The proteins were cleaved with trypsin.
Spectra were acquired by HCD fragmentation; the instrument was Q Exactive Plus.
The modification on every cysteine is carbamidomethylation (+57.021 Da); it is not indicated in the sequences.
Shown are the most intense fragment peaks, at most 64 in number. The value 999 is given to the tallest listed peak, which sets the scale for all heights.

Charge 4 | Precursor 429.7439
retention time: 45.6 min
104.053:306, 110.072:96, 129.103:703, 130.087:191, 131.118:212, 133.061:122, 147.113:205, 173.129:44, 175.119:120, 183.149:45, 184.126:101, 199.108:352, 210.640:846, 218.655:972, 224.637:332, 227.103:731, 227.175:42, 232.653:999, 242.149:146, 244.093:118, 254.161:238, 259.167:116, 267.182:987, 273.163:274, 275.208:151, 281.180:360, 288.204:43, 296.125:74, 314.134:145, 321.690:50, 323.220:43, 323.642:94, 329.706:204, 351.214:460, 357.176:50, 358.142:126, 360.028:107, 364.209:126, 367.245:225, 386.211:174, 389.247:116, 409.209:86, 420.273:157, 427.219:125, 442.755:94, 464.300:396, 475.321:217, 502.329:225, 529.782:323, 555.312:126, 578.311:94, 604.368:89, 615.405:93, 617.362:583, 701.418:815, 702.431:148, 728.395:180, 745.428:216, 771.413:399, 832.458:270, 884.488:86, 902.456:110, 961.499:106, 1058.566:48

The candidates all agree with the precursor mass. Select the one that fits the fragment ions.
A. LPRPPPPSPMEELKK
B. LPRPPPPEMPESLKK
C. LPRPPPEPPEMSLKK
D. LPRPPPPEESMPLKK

LPRPPPPEMPESLKK, labeled B. Matched b and y ions: 13 for A, 18 for B, 15 for C and 15 for D.

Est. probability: 0.99
Fragment annotation:
147.113 y1
275.208 y2
475.321 y4
604.368 y5
701.418 y6
351.214 y6(2+)
832.458 y7
961.499 y8
1058.566 y9
529.782 y9(2+)
578.311 y10(2+)
367.245 b3
184.126 b3(2+)
464.300 b4
232.653 b4(2+)
281.180 b5(2+)
329.706 b6(2+)
442.755 b8(2+)
129.103 y1-H2O
130.087 y1-NH3
175.119 b3-H2O(2+)
183.149 a2
296.125 int(PES-H2O)
314.134 int(PES)
358.142 int(PEM)
427.219 int(PESL)
555.312 int(PESLK)
104.053 immonium M